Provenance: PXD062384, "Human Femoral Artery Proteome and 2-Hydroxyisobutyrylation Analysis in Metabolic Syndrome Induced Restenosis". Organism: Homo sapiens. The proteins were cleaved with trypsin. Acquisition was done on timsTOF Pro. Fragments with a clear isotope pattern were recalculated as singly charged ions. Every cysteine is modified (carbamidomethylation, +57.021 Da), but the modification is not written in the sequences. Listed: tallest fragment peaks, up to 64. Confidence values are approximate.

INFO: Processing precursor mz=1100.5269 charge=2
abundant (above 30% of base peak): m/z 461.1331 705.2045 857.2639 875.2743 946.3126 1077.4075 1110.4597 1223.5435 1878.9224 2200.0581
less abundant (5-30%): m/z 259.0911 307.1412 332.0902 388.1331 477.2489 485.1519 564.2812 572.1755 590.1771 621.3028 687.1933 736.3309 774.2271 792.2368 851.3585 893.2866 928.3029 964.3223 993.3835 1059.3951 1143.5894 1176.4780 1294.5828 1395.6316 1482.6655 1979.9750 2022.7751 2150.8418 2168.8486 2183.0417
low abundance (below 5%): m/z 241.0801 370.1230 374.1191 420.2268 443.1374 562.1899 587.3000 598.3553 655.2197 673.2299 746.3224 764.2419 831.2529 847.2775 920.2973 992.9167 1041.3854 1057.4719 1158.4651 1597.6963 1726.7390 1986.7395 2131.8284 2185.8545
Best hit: GYTPPGAGNQNPPGMYPVTGPK [30%]
Peak annotations:
m/z 598.3553: y6
m/z 1057.4719: b11
m/z 1143.5894: y11
m/z 1878.9224: y19
m/z 1979.9750: y20
m/z 2200.0581: prec